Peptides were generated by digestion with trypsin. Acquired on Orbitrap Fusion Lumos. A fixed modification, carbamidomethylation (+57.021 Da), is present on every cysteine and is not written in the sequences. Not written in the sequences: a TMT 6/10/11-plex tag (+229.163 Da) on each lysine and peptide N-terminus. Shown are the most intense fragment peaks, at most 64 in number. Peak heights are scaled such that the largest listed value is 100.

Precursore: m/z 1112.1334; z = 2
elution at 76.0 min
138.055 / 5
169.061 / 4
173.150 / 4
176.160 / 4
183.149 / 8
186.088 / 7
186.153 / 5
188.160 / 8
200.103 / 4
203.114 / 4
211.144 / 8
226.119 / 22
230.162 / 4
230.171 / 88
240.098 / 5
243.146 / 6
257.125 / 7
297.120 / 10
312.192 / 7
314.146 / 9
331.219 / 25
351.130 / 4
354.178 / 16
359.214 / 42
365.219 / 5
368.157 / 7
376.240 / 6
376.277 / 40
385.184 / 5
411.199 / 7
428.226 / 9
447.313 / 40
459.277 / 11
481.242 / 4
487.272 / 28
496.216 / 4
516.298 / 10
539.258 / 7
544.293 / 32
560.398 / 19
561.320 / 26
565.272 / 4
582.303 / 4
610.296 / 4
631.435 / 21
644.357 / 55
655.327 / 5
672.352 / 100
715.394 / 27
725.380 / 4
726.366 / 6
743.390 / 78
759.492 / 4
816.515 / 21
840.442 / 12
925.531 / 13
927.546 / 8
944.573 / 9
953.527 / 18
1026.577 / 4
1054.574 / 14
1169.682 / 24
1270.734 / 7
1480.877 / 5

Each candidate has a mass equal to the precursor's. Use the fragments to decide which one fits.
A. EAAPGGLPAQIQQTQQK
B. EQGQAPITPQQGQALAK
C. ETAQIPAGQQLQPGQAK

B, namely EQGQAPITPQQGQALAK. For the b and y ions, the match counts are 2 for A, 18 for B and 3 for C.

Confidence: 0.99
Fragment matches: 672.35: b4; 230.17: intact tag; 743.39: b5; 644.36: a4; 359.21: b1; 376.28: y1; 447.31: y2; 544.29: b3; 487.27: b2; 715.39: a5; 331.22: a1; 1169.68: y9; 226.12: int. PQ; 631.44: y4; 816.52: y6; 560.40: y3; 953.53: b7; 354.18: int. PQQ; 1054.57: b8; 925.53: a7; 840.44: b6; 459.28: a2; 516.30: a3; 944.57: y7; 314.15: int. QGQ; 927.55: y7-NH3; 183.15: int. PI-CO; 211.14: int. PI; 539.26: int. PQQGQ; 186.09: int. QG; 312.19: int. PIT; 411.20: int. PQQG; 257.13: int. QQ; 1270.73: y10; 726.37: b5-NH3; 385.18: int. QGQA; 655.33: b4-NH3; 1480.88: y12; 610.30: int. PQQGQA; 200.10: int. QA; 759.49: y5; 1026.58: a8; 725.38: b5-H2O